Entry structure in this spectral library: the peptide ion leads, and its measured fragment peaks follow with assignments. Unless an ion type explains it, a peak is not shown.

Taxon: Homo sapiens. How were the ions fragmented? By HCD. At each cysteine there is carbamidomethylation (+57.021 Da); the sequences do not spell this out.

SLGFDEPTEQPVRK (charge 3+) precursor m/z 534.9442
101.071 7 imm(Q)
102.056 9 imm(E)
120.081 27 imm(F)
129.102 39 y1-H2O
173.129 100 a2
201.123 23 b2
240.135 7 b3-H2O
320.124 16 GFD internal
477.772 22 y8++
499.335 16 y4
533.289 8 y9-H2O++
599.805 5 y10++
627.390 8 y5
701.856 9 y12++
756.432 6 y6
857.486 4 y7
954.535 31 y8
P(correct): 99%

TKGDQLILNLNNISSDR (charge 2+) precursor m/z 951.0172
112.087 7 imm(R-NH3)
158.092 13 y1-NH3
175.119 100 y1
273.119 10 y2-NH3
290.145 6 y2
341.218 6 ILN internal
342.176 13 NLN internal
360.151 7 y3-NH3
377.177 8 y3
447.182 7 y4-NH3
464.209 17 y4
577.294 11 y5
674.310 10 y6-NH3
691.336 10 y6
788.352 9 y7-NH3
805.379 13 y7
918.462 13 y8
1015.479 8 y9-NH3
1032.506 22 y9
1145.590 34 y10
1258.674 21 y11
1371.758 10 y12
1482.792 8 y13-NH3
1499.816 17 y13
P(correct): 90%

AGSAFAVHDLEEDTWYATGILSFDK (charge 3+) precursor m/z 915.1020
101.071 3 a2
102.055 5 imm(E)
110.072 11 imm(H)
120.081 21 imm(F)
129.066 5 b2
129.102 17 y1-H2O
130.086 7 y1-NH3
136.076 38 imm(Y)
147.113 11 y1
159.092 100 imm(W)
198.087 11 b3-H2O
201.124 6 LS internal
207.113 11 YA-CO internal
216.097 7 b3
217.082 4 DT internal
235.109 6 YA internal
253.093 9 HD internal
260.139 5 TW-CO internal
262.139 19 y2
269.124 8 b4-H2O
272.160 5 TGI internal
287.135 4 b4
288.134 6 TW internal
343.197 4 ATGI internal
350.136 4 SFD internal
352.162 4 VHD internal
409.208 17 y3
463.217 4 LSFD internal
495.219 4 HDLE internal
496.241 36 y4
505.237 4 b6
609.325 25 y5
722.406 3 y6
741.372 5 b8
779.429 21 y7
806.353 4 b15-H2O++
856.389 7 b9
880.476 23 y8
951.515 28 y9
969.476 7 b10
1098.521 9 b11
1114.576 19 y10
1227.558 4 b12
1342.592 6 b13
1425.623 6 b14-H2O
1443.635 5 b14
P(correct): 99%

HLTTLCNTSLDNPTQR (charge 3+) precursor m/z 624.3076
101.071 12 imm(Q)
110.071 27 imm(H)
133.043 65 imm(C(cam))
173.128 20 SL-CO internal
175.118 41 y1
201.122 23 SL internal
216.097 12 NT internal
223.154 19 a2
251.148 46 b2
275.080 23 CN internal
303.177 9 y2
352.196 9 b3
404.224 10 y3
435.236 12 b4-H2O
462.222 27 b8-H2O++
471.227 22 b8++
501.276 78 y4
505.739 21 b9-H2O++
506.234 9 b9-NH3++
548.317 13 b5-H2O
566.328 43 b5
615.318 78 y5
726.358 35 b6
730.347 100 y6
840.401 19 b7
843.429 53 y7
930.460 58 y8
941.448 9 b8
1010.468 12 b9-H2O
1031.504 11 y9
P(correct): 99%